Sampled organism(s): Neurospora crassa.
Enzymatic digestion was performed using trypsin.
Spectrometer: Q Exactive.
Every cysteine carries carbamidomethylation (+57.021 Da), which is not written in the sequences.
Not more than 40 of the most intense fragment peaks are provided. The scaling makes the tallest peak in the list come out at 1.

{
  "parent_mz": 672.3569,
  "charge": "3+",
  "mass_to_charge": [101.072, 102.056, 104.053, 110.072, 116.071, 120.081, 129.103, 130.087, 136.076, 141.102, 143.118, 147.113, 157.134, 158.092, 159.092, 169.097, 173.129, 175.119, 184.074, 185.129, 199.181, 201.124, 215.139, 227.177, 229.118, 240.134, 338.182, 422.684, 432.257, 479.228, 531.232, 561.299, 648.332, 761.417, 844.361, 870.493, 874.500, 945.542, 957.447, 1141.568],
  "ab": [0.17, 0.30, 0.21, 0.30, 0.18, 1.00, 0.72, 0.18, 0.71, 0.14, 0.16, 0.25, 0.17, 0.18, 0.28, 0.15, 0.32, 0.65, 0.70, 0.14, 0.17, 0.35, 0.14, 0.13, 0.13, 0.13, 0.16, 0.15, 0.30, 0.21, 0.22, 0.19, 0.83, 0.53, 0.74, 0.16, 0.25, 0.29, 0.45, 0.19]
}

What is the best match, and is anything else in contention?
  GRMDAPTDLLALLSESAVR: 0.99

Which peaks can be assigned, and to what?
y1 (175.119) | y4 (432.257) | y5 (561.299) | y6 (648.332) | y7 (761.417) | y8 (874.500) | y9 (945.542) | b5 (531.232) | b8 (844.361) | b8^2+ (422.684) | b9 (957.447) | b9^2+ (479.228) | b11 (1141.568) | y1-NH3 (158.092) | int AP-CO (141.102) | int LA-CO (157.134) | int AP (169.097) | int LS-CO (173.129) | int LA (185.129) | int LL-CO (199.181) | int LS (201.124) | int LL (227.177) | int DL (229.118) | imm E (102.056) | imm M (104.053)

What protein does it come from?
PHD-type domain-containing protein (NCU03178, Q7SEV4), residues 433 to 451.